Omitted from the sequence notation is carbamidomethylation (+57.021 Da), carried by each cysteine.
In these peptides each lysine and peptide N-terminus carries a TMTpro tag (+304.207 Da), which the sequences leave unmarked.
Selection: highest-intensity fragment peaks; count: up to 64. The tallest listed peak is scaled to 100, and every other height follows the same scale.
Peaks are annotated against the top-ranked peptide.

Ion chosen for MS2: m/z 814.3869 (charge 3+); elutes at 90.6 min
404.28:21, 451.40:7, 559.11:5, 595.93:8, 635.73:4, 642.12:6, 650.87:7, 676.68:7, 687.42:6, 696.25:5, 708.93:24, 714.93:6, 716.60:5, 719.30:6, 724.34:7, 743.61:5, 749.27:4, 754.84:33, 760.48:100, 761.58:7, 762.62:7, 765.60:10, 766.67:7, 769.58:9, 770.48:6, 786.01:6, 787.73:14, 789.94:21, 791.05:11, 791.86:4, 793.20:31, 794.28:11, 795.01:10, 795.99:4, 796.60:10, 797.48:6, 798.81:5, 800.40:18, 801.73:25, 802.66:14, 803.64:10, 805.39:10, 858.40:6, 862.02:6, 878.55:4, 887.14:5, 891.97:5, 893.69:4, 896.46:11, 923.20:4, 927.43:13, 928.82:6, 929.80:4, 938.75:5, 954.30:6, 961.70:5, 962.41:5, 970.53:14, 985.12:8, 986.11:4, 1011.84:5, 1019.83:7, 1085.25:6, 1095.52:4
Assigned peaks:
696.25: y6
896.46: y8 +LS
708.93: y12++
404.28: b1 +V
687.42: b4 +PGE
858.40: b6 +NG
970.53: y18-H3PO4++
927.43: b7-H3PO4
985.12: b16-H3PO4++
1085.25: b18-H3PO4++
Putative IDs:
  VPGENGS[Phospho]PEM[Oxidation]FLSHALAER, 98%
Modified residues: phosphorylation on S7 and oxidation on M10; Monoisotopic mass: 2440.1419 Da; Mass error: -1.2 ppm; Matched intensity: 17%; Cleavages seen: 6 of 18; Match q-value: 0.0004; Source protein: Zinc fingers and homeoboxes protein 3 (Zhx3, Q8C0Q2); Location: 697-715; Species: Mus musculus; Observed mass: 2440.139 Da; Stretches of unproven order: P2-E4, N5-G6, P8-F11, L12-S13, H14-R19

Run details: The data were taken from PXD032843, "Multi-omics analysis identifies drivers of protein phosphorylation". The sample material stems from Mus musculus. The study asks which genetic factors drive protein phosphorylation across genetically diverse mice. Heart, kidney and liver from one male and one female mouse of each of 58 Collaborative Cross strains were profiled for proteins, phosphopeptides and transcripts. Phosphorylation QTL were mapped and mediation analysis identified kinases and other regulators. Each run is a TMT multiplex of many mice. Urea lysis, reduction/alkylation, Lys-C/trypsin digestion, TMT16plex (heart, kidney) or TMT11plex (liver) labelling with pooled reference channel, Fe-NTA phosphopeptide enrichment; nanoLC on Orbitrap Eclipse/Lumos, SPS-MS3, FAIMS. Conditions of this sample: strain: Collaborative Cross strains (mixed in multiplex); material: kidney; treatment: fasted 6 hours; extract: Fe-NTA phosphopeptide enrichment; multiplexed samples: male and female mice of 58 Collaborative Cross strains plus pooled reference. For digestion, trypsin was used. Fragmentation = CID. Low-resolution MS/MS; allow 0.5 m/z on fragment masses.